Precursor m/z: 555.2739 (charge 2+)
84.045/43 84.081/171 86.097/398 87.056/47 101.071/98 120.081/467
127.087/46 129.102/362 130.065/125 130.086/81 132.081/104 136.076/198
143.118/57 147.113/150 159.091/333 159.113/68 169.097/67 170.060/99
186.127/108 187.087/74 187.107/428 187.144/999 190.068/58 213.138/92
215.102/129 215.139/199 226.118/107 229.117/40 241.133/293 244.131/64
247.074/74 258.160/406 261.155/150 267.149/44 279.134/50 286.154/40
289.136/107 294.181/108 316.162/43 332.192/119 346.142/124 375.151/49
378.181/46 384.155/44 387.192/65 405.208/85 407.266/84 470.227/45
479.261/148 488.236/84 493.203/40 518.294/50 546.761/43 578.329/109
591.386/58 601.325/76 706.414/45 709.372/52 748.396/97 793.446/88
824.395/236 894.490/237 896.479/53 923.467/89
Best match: WVDMVFANK (very strong, 99%)
Theoretical neutral mass: 1108.5376 Da
Share of listed intensity explained: 37%
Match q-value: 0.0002
From protein: Putative TonB protein (PBR_1105, D8E015)
Location: 11-19
Precursor neutral mass: 1108.533 Da
Peaks accounted for: K-NH3 immonium 84.081; N immonium 87.056; F immonium 120.081; y1-H2O 129.102; y1-NH3 130.086; y1 147.113; W immonium 159.091; y2-NH3 244.131; a2 258.160; y2 261.155; b2 286.154; y3 332.192; internal-VDM 346.142; internal-MVF 378.181; y4 479.261; precursor-NH3++ 546.761; y5 578.329; y6 709.372; y7 824.395; y8 923.467

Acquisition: Biological source: Segatella baroniae B14. The sample: strain: B14; material: cells; medium: M2-B. Proteins were subjected to digestion with trypsin. Fragment spectra were generated by HCD and measured on Q Exactive HF.